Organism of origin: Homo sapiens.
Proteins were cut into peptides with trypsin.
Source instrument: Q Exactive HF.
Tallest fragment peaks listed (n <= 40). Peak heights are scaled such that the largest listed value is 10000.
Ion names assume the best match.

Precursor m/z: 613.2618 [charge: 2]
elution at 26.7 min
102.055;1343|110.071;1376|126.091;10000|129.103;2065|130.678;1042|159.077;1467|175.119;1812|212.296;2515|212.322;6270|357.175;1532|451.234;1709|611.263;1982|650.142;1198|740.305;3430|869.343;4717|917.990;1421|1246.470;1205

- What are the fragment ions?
    175.119 y1 +R
  451.234 y3 +FE
  611.263 y4 +C(cam)
  740.305 y5 +E
  869.343 y6 +E
  357.175 b3 +GEK(ac)
  159.077 a2
  102.055 imm(E)
  126.091 imm(K(ac)-NH3)

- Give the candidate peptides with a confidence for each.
  - GEK(ac)EEC(cam)FER: 90%
- (ac)-GEKEEC(cam)FER: 5%

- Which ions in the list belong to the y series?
  y1, y3, y4, y5 and y6.

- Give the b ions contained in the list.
  b3.

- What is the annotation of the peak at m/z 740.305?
  The signal at m/z 740.305 is annotated y5: the last 5 residues (ECFER), charge 1+.